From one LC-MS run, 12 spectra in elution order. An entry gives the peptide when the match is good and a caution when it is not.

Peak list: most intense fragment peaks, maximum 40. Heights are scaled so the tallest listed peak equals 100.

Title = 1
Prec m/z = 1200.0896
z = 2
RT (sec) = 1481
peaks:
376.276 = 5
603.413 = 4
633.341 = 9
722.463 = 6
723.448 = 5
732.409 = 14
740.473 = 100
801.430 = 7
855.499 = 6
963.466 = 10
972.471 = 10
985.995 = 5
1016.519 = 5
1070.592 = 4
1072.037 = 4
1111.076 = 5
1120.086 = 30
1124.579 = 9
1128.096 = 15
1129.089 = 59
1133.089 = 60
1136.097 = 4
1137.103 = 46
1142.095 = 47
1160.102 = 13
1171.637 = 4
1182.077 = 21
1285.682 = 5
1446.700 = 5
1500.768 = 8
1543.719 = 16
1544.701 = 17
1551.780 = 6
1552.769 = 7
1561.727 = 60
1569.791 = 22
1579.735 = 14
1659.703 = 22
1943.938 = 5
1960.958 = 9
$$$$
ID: (tmt)-TTSNVS(ph)TNNTTNDHARK(tmt)
Match confidence: highly likely
Matched intensity: 44%
Neutral mass: 2398.165 Da
Assignments: y4 (740.47) | b13-H3PO4 (1561.73) | y12-H3PO4 (1569.79) | b13 (1659.70) | b5 (732.41) | b16-H3PO4++ (963.47) | b4 (633.34) | y11 (1500.77) | b6-H3PO4 (801.43) | y5 (855.50) | y4-H2O (722.46) | y16-H3PO4++ (986.00) | b12-H3PO4 (1446.70) | y4-NH3 (723.45) | y9 (1285.68) | y1 (376.28) | b8-H3PO4 (1016.52) | y7 (1070.59) | y3 (603.41) | y8 (1171.64)

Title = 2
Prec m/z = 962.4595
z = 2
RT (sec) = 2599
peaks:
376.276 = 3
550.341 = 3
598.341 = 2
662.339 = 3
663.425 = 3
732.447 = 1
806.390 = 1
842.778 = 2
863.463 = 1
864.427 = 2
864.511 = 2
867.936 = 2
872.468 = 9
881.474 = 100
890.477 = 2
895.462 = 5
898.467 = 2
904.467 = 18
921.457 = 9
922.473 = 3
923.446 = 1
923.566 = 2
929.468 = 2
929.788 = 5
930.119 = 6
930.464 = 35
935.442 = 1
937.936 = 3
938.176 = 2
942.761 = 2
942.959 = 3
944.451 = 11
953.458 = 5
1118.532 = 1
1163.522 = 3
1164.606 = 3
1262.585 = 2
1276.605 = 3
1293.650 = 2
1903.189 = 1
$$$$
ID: (tmt)-GM(ox)VEGSSSNS(ph)LSSK(tmt)
Match confidence: less likely
Other possibilities: (tmt)-GM(ox)VEGSS(ph)SNSLSSK(tmt) (less likely); (tmt)-GM(ox)VEGSSS(ph)NSLSSK(tmt) (less likely)
Too few site-determining ions to place the modification firmly.
Neutral mass: 1922.904 Da
Assignments, taking the likeliest candidate: p-CH4SO++ (930.46) | p-H2O++ (953.46) | y4 (663.43) | y10-H3PO4 (1164.61) | b10-H3PO4 (1163.52) | b4 (662.34) | y3 (550.34) | b11-H3PO4 (1276.61) | y1 (376.28) | y10 (1262.59) | y11-H3PO4 (1293.65) | b4-CH4SO (598.34) | b6 (806.39) | y5-H3PO4 (732.45) | y8 (1118.53)

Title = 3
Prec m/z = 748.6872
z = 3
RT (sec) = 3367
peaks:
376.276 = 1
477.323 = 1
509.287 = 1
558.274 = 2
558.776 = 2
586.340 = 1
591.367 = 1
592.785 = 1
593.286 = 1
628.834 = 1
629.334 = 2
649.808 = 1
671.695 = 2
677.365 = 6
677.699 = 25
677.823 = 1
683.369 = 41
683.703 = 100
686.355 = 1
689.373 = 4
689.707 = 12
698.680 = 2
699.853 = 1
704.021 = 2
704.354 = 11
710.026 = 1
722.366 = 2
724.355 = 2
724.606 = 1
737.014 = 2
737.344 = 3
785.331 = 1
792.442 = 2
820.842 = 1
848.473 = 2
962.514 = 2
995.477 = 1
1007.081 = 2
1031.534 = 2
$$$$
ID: (tmt)-ELNYVNS(ph)RS(ph)NSNTK(tmt)
Match confidence: highly likely
Matched intensity: 9%
Neutral mass: 2243.040 Da
Assignments: y5 (792.44) | b6 (962.51) | b5 (848.47) | y7++ 13C (558.78) | y7++ (558.27) | b7-H3PO4 (1031.53) | y1 (376.28) | b3 (586.34) | y3 (591.37) | y8-H3PO4++ 13C (593.29) | y8-H3PO4++ (592.79) | y9-H3PO4++ (649.81) | b9-H3PO4++ (677.82) | y7-H3PO4++ (509.29) | y2 (477.32)

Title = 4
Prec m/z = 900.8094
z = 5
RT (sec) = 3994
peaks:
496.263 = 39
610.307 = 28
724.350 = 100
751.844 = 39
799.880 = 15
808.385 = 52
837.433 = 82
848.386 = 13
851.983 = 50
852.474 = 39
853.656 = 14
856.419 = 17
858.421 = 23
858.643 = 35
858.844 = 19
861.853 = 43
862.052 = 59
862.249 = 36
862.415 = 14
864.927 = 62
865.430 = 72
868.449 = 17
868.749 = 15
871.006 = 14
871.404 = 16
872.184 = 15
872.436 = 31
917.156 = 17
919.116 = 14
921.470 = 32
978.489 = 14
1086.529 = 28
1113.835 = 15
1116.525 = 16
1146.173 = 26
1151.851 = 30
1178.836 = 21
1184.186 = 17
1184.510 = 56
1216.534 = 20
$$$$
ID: (tmt)-NESNTNDRNNNIILNTDQTNS(ph)EHNNMENIINNPSHR
Match confidence: more likely than not
Other possibilities: (tmt)-NESNTNDRNNNIILNTDQT(ph)NSEHNNMENIINNPSHR (less likely)
Too few site-determining ions to place the modification firmly.
Neutral mass: 4499.011 Da
Assignments, taking the likeliest candidate: y6 (724.35) | y7 (837.43) | b13++ 13C (865.43) | b13++ (864.93) | b12++ (808.39) | b11++ (751.84) | y4 (496.26) | b14++ (921.47) | y5 (610.31) | b17++ (1086.53) | b13-NH3++ (856.42) | b28+++ (1184.19) | b6-H2O (871.40) | b12-NH3++ (799.88) | b15++ (978.49)

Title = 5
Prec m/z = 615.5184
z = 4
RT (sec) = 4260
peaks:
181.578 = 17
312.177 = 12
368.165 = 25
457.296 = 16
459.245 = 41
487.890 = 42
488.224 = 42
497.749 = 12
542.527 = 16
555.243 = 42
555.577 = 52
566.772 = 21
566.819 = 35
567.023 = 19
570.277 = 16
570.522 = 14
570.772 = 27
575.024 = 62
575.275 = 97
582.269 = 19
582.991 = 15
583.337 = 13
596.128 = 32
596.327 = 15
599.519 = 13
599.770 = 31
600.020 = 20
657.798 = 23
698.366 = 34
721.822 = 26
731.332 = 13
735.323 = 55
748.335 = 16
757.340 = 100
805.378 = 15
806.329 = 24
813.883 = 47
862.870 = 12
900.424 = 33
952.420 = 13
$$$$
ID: (tmt)-VGAGS(ph)DSDFHEEAIM(ox)EFHR
Match confidence: more likely than not
Other possibilities: (tmt)-VGAGSDS(ph)DFHEEAIM(ox)EFHR (less likely)
Too few site-determining ions to place the modification firmly.
Neutral mass: 2458.044 Da
Assignments, taking the likeliest candidate: b13-H3PO4++ (757.34) | y5 (735.32) | y13+++ 13C (555.58) | b14-H3PO4++ (813.88) | y11+++ 13C (488.22) | y11+++ (487.89) | y13+++ (555.24) | y3 (459.25) | b6-H3PO4 (698.37) | b8-H3PO4 (900.42) | p-CH4SO++++ 13C (599.77) | b12-H3PO4++ (721.82) | y5++ (368.17) | b13++ (806.33) | y10++ (657.80) | p-CH4SO++++ 13C2 (600.02) | y4-H2O (570.28) | b3 (457.30) | b5-H3PO4 (583.34) | p-CH4SO++++ (599.52) | y11++ (731.33) | y2 (312.18) | b14++ (862.87)

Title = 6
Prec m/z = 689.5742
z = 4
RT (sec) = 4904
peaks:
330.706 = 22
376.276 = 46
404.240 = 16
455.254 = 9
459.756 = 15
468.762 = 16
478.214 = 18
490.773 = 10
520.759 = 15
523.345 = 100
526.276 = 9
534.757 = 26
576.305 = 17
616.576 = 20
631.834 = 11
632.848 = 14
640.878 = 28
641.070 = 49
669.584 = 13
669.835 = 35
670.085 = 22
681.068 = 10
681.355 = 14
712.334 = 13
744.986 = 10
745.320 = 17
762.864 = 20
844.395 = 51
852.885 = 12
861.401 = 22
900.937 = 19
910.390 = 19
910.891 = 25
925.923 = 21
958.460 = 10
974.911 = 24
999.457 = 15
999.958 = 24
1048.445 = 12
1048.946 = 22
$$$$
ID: (tmt)-SRSS(ph)NNIYTNEEDEFHFK(tmt)
Match confidence: about even
Other possibilities: (tmt)-SRS(ph)SNNIYTNEEDEFHFK(tmt) (less likely); (tmt)-S(ph)RSSNNIYTNEEDEFHFK(tmt) (less likely)
Too few site-determining ions to place the modification firmly.
Neutral mass: 2754.268 Da
Assignments, taking the likeliest candidate: y2 (523.35) | y11++ (844.40) | y1 (376.28) | b7++ (534.76) | b13++ 13C (910.89) | b14++ (974.91) | b15-H3PO4++ 13C (999.96) | b15++ 13C (1048.95) | y3++ (330.71) | b13-H3PO4++ (861.40) | b14-H3PO4++ (925.92) | y10++ (762.86) | b13++ (910.39) | y12++ (900.94) | b6++ (478.21) | b16+++ 13C (745.32) | y5++ (468.76) | y4++ (404.24) | b15-H3PO4++ (999.46) | y5-H2O++ (459.76) | y9++ (712.33) | b15++ (1048.45) | b16+++ (744.99) | y6++ (526.28)

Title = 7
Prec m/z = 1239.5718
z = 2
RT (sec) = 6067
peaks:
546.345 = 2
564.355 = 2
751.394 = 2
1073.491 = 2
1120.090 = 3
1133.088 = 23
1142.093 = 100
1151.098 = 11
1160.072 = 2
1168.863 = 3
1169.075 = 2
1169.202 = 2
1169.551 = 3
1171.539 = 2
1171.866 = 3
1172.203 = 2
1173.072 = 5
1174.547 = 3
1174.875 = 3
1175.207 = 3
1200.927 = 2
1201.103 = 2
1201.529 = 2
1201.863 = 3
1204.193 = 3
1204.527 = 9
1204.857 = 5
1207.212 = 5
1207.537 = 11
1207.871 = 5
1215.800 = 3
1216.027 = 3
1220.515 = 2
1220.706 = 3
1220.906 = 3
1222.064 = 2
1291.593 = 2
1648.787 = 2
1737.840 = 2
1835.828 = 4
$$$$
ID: (tmt)-RYS(ph)DIEFAS(ph)LNNDSTK(tmt)
Match confidence: less likely
Other possibilities: (tmt)-RYS(ph)DIEFASLNNDS(ph)TK(tmt) (less likely); (tmt)-RYSDIEFAS(ph)LNNDS(ph)TK(tmt) (less likely); (tmt)-RY(ph)SDIEFAS(ph)LNNDSTK(tmt) (less likely)
Too few site-determining ions to place the modification firmly.
Neutral mass: 2477.129 Da
Assignments, taking the likeliest candidate: y8-H2O (1169.55) | b8 (1291.59) | b6 (1073.49) | y3-H2O (546.35) | y3 (564.36)

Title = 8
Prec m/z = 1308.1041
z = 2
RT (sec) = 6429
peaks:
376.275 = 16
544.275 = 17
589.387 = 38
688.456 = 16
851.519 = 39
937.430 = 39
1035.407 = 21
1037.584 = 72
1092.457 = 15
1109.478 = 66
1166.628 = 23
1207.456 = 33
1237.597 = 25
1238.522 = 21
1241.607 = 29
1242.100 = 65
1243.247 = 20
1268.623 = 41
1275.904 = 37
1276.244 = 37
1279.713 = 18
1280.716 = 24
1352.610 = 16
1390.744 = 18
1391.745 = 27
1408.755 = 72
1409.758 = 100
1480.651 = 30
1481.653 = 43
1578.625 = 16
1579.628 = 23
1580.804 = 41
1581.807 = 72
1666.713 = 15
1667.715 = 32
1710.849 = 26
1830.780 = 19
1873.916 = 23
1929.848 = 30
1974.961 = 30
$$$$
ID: (tmt)-NMS(ph)TYEGDELEGEYVNVK(tmt)
Match confidence: highly likely
Other possibilities: (tmt)-NMST(ph)YEGDELEGEYVNVK(tmt) (less likely)
Too few site-determining ions to place the modification firmly.
Matched intensity: 67%
Neutral mass: 2614.194 Da
Assignments, taking the likeliest candidate: y10 13C (1409.76) | y7 (1037.58) | y12 13C (1581.81) | y10 (1408.76) | b8-H3PO4 (1109.48) | b11-H3PO4 13C (1481.65) | y12 (1580.80) | y5 (851.52) | b6-H3PO4 (937.43) | y3 (589.39) | b8 (1207.46) | b11-H3PO4 (1480.65) | y10-H2O 13C (1391.75) | y9 13C (1280.72) | y8 (1166.63) | b11 13C (1579.63) | b6 (1035.41) | b9-H3PO4 (1238.52) | y9 (1279.71) | y10-H2O (1390.74) | b3-H3PO4 (544.28) | y4 (688.46) | y1 (376.28) | b11 (1578.63) | b13-H3PO4 (1666.71)

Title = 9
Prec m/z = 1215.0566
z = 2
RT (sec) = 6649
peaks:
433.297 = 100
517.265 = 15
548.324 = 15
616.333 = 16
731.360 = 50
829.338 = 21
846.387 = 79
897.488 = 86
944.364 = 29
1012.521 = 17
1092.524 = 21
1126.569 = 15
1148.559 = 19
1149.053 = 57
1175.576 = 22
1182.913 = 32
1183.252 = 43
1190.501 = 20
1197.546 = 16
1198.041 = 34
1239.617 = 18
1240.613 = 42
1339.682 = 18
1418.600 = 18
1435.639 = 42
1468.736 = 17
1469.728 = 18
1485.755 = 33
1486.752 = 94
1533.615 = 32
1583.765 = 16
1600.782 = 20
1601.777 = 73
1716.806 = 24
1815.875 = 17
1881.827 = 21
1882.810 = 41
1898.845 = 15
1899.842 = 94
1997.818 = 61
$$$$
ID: (tmt)-SMS(ph)VDDFVNNNSYVDGK(tmt)
Match confidence: about even
Other possibilities: (tmt)-S(ph)MSVDDFVNNNSYVDGK(tmt) (about even)
Too few site-determining ions to place the modification firmly.
Neutral mass: 2428.099 Da
Assignments, taking the likeliest candidate: y2 (433.30) | y6 (897.49) | b6-H3PO4 (846.39) | b5-H3PO4 (731.36) | y11 (1485.76) | b6 (944.36) | b8-H3PO4 (1092.52) | b5 (829.34) | b8 (1190.50) | y12 (1600.78) | y9 (1239.62) | y11-NH3 13C (1469.73) | y11-NH3 (1468.74) | b4-H3PO4 (616.33) | y12-NH3 (1583.77) | y3 (548.32) | b3-H3PO4 (517.27) | b15-H3PO4 (1898.85)

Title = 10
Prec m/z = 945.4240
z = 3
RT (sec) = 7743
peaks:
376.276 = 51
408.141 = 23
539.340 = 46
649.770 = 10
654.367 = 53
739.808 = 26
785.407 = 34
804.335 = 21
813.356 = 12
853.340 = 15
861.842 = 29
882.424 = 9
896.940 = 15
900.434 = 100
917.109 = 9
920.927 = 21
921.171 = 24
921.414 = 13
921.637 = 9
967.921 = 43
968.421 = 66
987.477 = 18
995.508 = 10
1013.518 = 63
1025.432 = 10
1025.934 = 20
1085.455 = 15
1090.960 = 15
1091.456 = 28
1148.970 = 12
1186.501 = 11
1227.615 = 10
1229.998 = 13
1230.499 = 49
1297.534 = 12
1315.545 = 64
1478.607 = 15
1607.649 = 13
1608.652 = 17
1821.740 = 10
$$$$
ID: (tmt)-VENNT(ph)SMTEYEDVIDMDYK(tmt)
Match confidence: about even
Other possibilities: (tmt)-VENNTS(ph)MTEYEDVIDMDYK(tmt) (about even)
Too few site-determining ions to place the modification firmly.
Neutral mass: 2833.250 Da
Assignments, taking the likeliest candidate: y5 (900.43) | b9 (1315.55) | y6 (1013.52) | y3 (654.37) | y1 (376.28) | y2 (539.34) | y4 (785.41) | YED internal (408.14) | b7-H3PO4 (987.48) | b11 13C (1608.65) | b7 (1085.46) | b10 (1478.61) | b11 (1607.65) | b9-H2O (1297.53) | b8 (1186.50) | y6-H2O (995.51) | b13 (1821.74) | y8 (1227.62) | y5-H2O (882.42)

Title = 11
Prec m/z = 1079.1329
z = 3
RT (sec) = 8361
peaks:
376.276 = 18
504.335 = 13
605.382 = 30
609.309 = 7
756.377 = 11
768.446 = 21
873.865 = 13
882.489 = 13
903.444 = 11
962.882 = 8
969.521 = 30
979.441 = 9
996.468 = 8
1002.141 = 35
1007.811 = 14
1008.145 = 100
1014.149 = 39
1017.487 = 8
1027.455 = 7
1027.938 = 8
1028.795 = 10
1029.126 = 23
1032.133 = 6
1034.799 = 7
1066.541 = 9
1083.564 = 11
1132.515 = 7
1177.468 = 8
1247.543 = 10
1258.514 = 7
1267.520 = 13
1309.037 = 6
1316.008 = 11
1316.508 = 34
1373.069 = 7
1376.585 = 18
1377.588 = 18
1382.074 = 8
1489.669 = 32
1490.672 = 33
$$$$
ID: (tmt)-ESYFFNDDEIS(ph)DTS(ph)LNSNYTQK(tmt)
Match confidence: about even
Other possibilities: (tmt)-ESYFFNDDEISDT(ph)S(ph)LNSNYTQK(tmt) (less likely); (tmt)-ESYFFNDDEIS(ph)DT(ph)SLNSNYTQK(tmt) (less likely)
Too few site-determining ions to place the modification firmly.
Neutral mass: 3234.377 Da
Assignments, taking the likeliest candidate: b10 13C (1490.67) | b10 (1489.67) | y3 (605.38) | y6 (969.52) | y4 (768.45) | y1 (376.28) | b9 13C (1377.59) | b9 (1376.59) | y12++ (873.87) | y2 (504.34) | y5 (882.49) | b4 (756.38) | b5 (903.44) | y7 (1083.56) | b8 (1247.54) | y7-NH3 (1066.54) | b6 (1017.49) | b3 (609.31) | b7 (1132.52)

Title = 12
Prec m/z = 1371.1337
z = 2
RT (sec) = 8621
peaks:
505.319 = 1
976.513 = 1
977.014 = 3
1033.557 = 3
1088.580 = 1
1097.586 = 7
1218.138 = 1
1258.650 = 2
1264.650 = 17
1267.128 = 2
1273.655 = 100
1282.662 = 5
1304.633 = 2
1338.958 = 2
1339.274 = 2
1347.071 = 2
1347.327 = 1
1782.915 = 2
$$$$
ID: (ac)-S(ph)S(ph)ATQLGISEREYEEALAVEK(tmt)
Match confidence: less likely
Other possibilities: (ac)-S(ph)SAT(ph)QLGISEREYEEALAVEK(tmt) (less likely); (ac)-SS(ph)AT(ph)QLGISEREYEEALAVEK(tmt) (less likely); (ac)-S(ph)SATQLGIS(ph)EREYEEALAVEK(tmt) (less likely)
Too few site-determining ions to place the modification firmly.
Neutral mass: 2740.253 Da
Assignments, taking the likeliest candidate: y17-NH3++ (1088.58) | y2 (505.32) | y15++ (976.51)

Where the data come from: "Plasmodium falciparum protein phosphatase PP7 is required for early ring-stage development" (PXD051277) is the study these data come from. The sample under study is from Plasmodium falciparum 3D7. Recorded for this sample: strain: 3D7 DiCre PP7-HA:loxP; material: schizonts (saponin-lysed parasite pellet); medium: RPMI 1640 with Albumax II in human erythrocytes; extract: SMOAC phosphopeptide enrichment, basic reversed-phase fractionation; tmt channels: vehicle (DMSO) vs rapamycin-induced PP7 disruption, 5 each; fraction: fraction 4. Proteins were proteolysed with trypsin. Acquired on Orbitrap Eclipse with CID.